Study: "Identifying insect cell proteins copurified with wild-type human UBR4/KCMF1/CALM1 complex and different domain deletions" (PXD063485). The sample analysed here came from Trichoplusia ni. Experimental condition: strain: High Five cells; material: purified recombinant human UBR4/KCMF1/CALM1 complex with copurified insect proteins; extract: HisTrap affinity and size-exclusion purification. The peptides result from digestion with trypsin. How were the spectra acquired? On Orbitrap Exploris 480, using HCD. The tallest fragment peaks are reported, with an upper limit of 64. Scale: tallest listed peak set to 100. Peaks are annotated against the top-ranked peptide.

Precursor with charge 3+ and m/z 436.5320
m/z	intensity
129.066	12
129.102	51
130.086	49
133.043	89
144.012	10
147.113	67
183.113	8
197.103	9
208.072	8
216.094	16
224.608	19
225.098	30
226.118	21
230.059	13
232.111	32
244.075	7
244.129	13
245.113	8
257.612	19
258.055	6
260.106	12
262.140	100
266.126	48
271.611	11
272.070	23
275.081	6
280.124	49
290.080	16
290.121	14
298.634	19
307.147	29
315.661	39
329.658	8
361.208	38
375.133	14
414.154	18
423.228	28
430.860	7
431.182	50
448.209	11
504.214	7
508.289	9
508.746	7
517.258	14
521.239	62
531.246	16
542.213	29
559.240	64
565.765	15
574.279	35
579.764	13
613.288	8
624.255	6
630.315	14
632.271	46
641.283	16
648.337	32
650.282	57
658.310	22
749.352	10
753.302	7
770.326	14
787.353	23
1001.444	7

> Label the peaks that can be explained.
y1 +K: 147.113
y2 +D: 262.140
y3 +V: 361.208
y4 +C[Carbamidomethyl]: 521.239
y5 +E: 650.282
y6 +V: 749.352
y8 2+ +RQ: 517.258
y9 2+ +N: 574.279
b2 +C[Carbamidomethyl]N: 275.081
b3 +R: 431.182
b3 2+: 216.094
b4 +Q: 559.240
b4 2+: 280.124
b5 +V: 658.310
b5 2+: 329.658
b6 +E: 787.353
y1-H2O: 129.102
y1-NH3: 130.086
y2-H2O: 244.129
y2-NH3: 245.113
y4-NH3: 504.214
y5-H2O: 632.271
y8-NH3 2+: 508.746
y9-NH3 2+: 565.765
b2-NH3: 258.055
b3-NH3: 414.154
b4-NH3: 542.213
b4-NH3 2+: 271.611
b5-NH3: 641.283
b6-NH3: 770.326
a1: 133.043
a4: 531.246
a5: 630.315
prec-NH3 3+: 430.860
internal C[Carbamidomethyl]V-CO: 232.111
internal C[Carbamidomethyl]V: 260.106
internal EC[Carbamidomethyl]-H2O: 272.070
internal EC[Carbamidomethyl]: 290.080
internal C[Carbamidomethyl]VD: 375.133

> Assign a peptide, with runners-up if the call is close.
C[Carbamidomethyl]NRQVEC[Carbamidomethyl]VDK (0.99)

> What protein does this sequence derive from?
Protein lap4 isoform X1 (LOC113496801, A0A7E5VUW9), residues 10 to 19.

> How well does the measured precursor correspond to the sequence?
Calc. m/z 436.5325, error -1.2 ppm.